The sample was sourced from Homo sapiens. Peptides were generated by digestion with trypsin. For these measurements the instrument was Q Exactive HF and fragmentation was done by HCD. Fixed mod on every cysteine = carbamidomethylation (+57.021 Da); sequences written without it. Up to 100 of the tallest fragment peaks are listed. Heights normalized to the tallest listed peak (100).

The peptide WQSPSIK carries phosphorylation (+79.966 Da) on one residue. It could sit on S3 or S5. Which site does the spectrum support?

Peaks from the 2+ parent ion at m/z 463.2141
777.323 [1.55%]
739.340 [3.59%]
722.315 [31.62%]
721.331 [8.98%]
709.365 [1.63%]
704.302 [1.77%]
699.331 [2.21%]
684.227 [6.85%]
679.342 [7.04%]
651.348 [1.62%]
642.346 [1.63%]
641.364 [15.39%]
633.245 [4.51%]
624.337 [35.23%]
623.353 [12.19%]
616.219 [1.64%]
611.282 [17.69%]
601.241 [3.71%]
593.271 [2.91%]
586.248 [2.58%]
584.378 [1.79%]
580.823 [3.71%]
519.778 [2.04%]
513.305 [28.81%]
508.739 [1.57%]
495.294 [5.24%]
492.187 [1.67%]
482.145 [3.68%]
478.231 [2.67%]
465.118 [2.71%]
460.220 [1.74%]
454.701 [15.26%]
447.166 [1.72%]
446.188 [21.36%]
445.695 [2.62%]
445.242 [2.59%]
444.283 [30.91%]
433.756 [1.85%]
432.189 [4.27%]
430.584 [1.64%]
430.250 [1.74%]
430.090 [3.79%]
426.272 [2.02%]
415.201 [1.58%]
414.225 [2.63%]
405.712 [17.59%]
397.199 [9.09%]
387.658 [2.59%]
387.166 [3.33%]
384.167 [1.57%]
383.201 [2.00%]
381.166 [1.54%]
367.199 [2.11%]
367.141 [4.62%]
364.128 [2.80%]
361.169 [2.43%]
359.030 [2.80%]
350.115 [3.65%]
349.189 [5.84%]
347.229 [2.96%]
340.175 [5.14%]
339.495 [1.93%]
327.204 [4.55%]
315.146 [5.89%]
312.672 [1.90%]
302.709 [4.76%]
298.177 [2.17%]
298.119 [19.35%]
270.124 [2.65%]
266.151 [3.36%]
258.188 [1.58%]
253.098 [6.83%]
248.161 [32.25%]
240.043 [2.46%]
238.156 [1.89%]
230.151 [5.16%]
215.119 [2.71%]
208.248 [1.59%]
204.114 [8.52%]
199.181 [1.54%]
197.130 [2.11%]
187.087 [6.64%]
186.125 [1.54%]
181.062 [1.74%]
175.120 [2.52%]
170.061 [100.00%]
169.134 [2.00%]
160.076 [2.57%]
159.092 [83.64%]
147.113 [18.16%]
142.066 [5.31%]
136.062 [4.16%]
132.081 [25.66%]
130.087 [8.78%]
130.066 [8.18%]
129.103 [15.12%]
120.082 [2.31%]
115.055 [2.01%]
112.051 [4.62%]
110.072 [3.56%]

There is a fit between y3 at 347.229, y4 at 444.283 and b3 at 482.145 and S3, and none between y3 at 347.229, y4 at 444.283 and b3 at 482.145 and S5. The site is S3, and the peptide is written WQS[Phospho]PSIK.

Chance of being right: 99%
Peak assignments:
147.11 y1
347.23 y3
444.28 y4
611.28 y5
739.34 y6
315.15 b2
482.15 b3
129.10 y1-18
130.09 y1-17
426.27 y4-18
513.31 y5-98
593.27 y5-18
641.36 y6-98
721.33 y6-18
722.32 y6-17
361.17 y6-18(2+)
298.12 b2-17
384.17 b3-98
465.12 b3-17
414.23 p-98(2+)
454.70 p-17(2+)
298.18 internal PSI
159.09 Imm-W